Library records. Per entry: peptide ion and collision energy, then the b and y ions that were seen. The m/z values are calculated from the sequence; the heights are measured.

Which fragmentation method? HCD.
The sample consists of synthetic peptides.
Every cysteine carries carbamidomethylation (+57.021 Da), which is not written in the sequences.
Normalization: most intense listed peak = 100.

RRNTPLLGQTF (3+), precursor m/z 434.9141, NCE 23
166.086 : 39 (y1)
267.134 : 18 (y2)
369.722 : 3 (b6^2+)
426.264 : 14 (b7^2+)
454.775 : 16 (b8^2+)
518.804 : 96 (b9^2+)
569.328 : 100 (b10^2+)

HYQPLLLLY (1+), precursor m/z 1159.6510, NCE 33
295.165 : 4 (y2)
301.130 : 67 (b2)
429.188 : 100 (b3)
521.333 : 3 (y4)
526.241 : 6 (b4)
639.325 : 51 (b5)
731.470 : 27 (y6)
752.409 : 71 (b6)
865.493 : 73 (b7)
978.577 : 46 (b8)

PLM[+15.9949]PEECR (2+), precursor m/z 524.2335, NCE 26
175.119 : 5 (y1)
211.144 : 24 (b2)
335.150 : 7 (y2)
345.647 : 2 (y5^2+)
358.180 : 54 (b3)
419.165 : 15 (y6^2+)
464.192 : 3 (y3)
475.707 : 5 (y7^2+)
584.275 : 1 (b5)
593.235 : 1 (y4)
690.288 : 100 (y5)
713.317 : 2 (b6)
837.323 : 38 (y6)
950.407 : 7 (y7)

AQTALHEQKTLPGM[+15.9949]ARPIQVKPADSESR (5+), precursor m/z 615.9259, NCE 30
175.119 : 2 (y1)
200.103 : 65 (b2)
262.151 : 20 (y2)
301.151 : 8 (b3)
372.188 : 1 (b4)
381.175 : 63 (y7^2+)
391.194 : 1 (y3)
440.242 : 1 (b12^3+)
445.222 : 6 (y8^2+)
478.226 : 12 (y4)
494.757 : 1 (y9^2+)
504.267 : 2 (b9^2+)
554.791 : 5 (b10^2+)
586.637 : 1 (y16^3+)
593.253 : 9 (y5)
611.333 : 8 (b11^2+)
616.325 : 100 (b17^3+)
618.988 : 54 (y17^3+)
622.331 : 3 (b6)
656.683 : 7 (y18^3+)
663.854 : 2 (y12^2+)
664.290 : 9 (y6)
690.365 : 10 (y19^3+)
696.705 : 8 (b19^3+)
729.728 : 6 (b20^3+)
733.063 : 4 (y20^3+)
751.373 : 3 (b7)
761.342 : 77 (y7)
772.427 : 3 (b21^3+)
797.406 : 2 (b15^2+)
818.764 : 3 (y22^3+)
864.450 : 3 (y23^3+)
875.457 : 2 (b16^2+)
879.432 : 3 (b8)
879.452 : 3 (y16^2+)
889.437 : 3 (y8)
927.978 : 14 (y17^2+)
980.525 : 2 (b18^2+)
988.506 : 2 (y9)
1044.555 : 2 (b19^2+)
1221.659 : 1 (b11)

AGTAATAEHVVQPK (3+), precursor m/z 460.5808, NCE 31
129.066 : 19 (b2)
147.113 : 23 (y1)
230.114 : 15 (b3)
244.166 : 75 (y2)
301.151 : 6 (b4)
354.214 : 30 (y6^2+)
372.224 : 9 (y3)
418.735 : 9 (y7^2+)
454.253 : 27 (y8^2+)
471.293 : 23 (y4)
504.777 : 50 (y9^2+)
540.296 : 100 (y10^2+)
544.273 : 3 (b7)
570.361 : 21 (y5)
575.814 : 64 (y11^2+)
617.315 : 4 (b13^2+)
626.338 : 9 (y12^2+)
654.849 : 17 (y13^2+)
707.420 : 21 (y6)
836.462 : 19 (y7)
907.500 : 13 (y8)
1008.547 : 10 (y9)
1079.584 : 3 (y10)

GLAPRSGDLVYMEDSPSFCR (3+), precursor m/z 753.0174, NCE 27
171.113 : 8 (b2)
175.119 : 6 (y1)
333.655 : 17 (y5^2+)
335.150 : 12 (y2)
434.238 : 8 (b9^2+)
483.772 : 6 (b10^2+)
564.726 : 9 (y9^2+)
565.304 : 10 (b11^2+)
569.250 : 8 (y4)
630.824 : 7 (b12^2+)
646.258 : 8 (y10^2+)
666.303 : 73 (y5)
867.468 : 46 (b9)
966.537 : 100 (b10)
997.404 : 60 (y8)
1008.451 : 10 (y17^2+)
1128.445 : 28 (y9)
1291.508 : 18 (y10)

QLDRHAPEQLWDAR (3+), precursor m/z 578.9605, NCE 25
175.119 : 6 (y1)
181.095 : 1 (y3^2+)
242.150 : 3 (b2)
246.156 : 100 (y2)
274.135 : 1 (y4^2+)
325.672 : 10 (b5^2+)
330.677 : 1 (y5^2+)
357.177 : 1 (b3)
361.183 : 22 (y3)
361.191 : 22 (b6^2+)
394.706 : 1 (y6^2+)
409.717 : 3 (b7^2+)
474.238 : 14 (b8^2+)
507.754 : 62 (y8^2+)
513.278 : 2 (b4)
538.268 : 22 (b9^2+)
543.272 : 9 (y9^2+)
547.262 : 31 (y4)
594.810 : 16 (b10^2+)
611.802 : 1 (y10^2+)
650.337 : 13 (b5)
660.346 : 21 (y5)
687.849 : 2 (b11^2+)
689.852 : 6 (y11^2+)
721.374 : 40 (b6)
745.363 : 41 (b12^2+)
747.366 : 18 (y12^2+)
780.881 : 1 (b13^2+)
788.405 : 17 (y6)
803.908 : 5 (y13^2+)
917.448 : 8 (y7)
947.469 : 3 (b8)
1014.500 : 21 (y8)
1075.528 : 1 (b9)
1085.537 : 2 (y9)
1188.612 : 1 (b10)

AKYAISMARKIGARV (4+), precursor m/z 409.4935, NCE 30
118.086 : 2 (y1)
200.139 : 6 (b2)
317.682 : 1 (b6^2+)
334.539 : 1 (y9^3+)
363.203 : 7 (b3)
363.550 : 6 (y10^3+)
374.215 : 1 (b10^3+)
400.267 : 1 (y7^2+)
401.245 : 3 (y11^3+)
402.246 : 9 (y4)
424.924 : 1 (y12^3+)
434.240 : 13 (b4)
435.785 : 21 (y8^2+)
479.278 : 3 (y13^3+)
501.305 : 25 (y9^2+)
515.330 : 1 (y5)
521.977 : 3 (y14^3+)
544.821 : 100 (y10^2+)
547.324 : 2 (b5)
601.364 : 36 (y11^2+)
636.882 : 23 (y12^2+)
643.425 : 2 (y6)
718.414 : 4 (y13^2+)

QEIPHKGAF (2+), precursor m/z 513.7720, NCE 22
166.086 : 28 (y1)
258.108 : 33 (b2)
328.679 : 22 (y6^2+)
371.193 : 24 (b3)
422.240 : 18 (y4)
431.233 : 13 (b8^2+)
656.352 : 100 (y6)
769.436 : 41 (y7)

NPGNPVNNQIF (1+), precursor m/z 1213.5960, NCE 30
212.103 : 25 (b2)
269.124 : 72 (b3)
383.167 : 94 (b4)
579.289 : 86 (b6)
693.331 : 37 (b7)
807.374 : 25 (b8)
831.436 : 100 (y7)
935.433 : 18 (b9)
1048.517 : 22 (b10)
1099.553 : 56 (y10)